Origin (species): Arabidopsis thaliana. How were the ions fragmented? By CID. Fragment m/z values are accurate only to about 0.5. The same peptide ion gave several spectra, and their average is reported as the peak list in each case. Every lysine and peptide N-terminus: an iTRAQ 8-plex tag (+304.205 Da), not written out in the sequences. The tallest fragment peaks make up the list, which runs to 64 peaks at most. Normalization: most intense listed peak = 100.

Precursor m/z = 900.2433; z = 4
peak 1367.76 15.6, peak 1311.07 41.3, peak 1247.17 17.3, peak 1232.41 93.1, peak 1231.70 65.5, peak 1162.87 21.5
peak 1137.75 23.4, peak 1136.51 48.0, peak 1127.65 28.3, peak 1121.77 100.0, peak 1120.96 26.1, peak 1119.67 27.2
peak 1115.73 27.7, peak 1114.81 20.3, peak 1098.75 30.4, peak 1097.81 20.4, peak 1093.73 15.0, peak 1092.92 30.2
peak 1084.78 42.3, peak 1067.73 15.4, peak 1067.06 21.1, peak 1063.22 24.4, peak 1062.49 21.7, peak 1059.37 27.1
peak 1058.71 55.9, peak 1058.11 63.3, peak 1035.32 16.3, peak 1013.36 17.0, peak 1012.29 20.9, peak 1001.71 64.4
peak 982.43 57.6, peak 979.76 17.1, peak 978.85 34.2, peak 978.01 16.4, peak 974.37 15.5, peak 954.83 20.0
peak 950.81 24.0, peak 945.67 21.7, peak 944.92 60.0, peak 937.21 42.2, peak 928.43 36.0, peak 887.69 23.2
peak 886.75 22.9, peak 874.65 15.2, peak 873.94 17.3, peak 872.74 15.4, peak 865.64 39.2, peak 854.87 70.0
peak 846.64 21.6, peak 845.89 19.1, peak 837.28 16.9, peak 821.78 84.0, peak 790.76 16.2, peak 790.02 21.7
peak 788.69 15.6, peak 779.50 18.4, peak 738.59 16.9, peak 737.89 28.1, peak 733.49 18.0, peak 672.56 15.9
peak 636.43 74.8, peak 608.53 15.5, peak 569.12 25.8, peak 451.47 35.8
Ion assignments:
mz,ion
451.47,y1 +K
636.43,y3 +GQ
854.87,y12²⁺
954.83,y14²⁺ +SI
1012.29,y15²⁺ +D
1231.70,y19²⁺
1311.07,y21²⁺ +GT
865.64,b5
978.85,b6 +I
1067.06,b17²⁺
1115.73,b18²⁺ +P
837.28,b13-H2O²⁺
937.21,b15-H2O²⁺
1001.71,b16-H2O²⁺
979.76,b6 isotope
Sequence: FEQGVIGTPQLTDSIEIPEYVEVLGQK
Probability: 0.99
Formula: C149[13C]14H261N37[15N]2O51
Bond coverage: 10 of 26
From protein: Probable plastid-lipid-associated protein 2, chloroplastic (PAP2, O49629)
Protein positions: 209-235
Protein's organism: Arabidopsis thaliana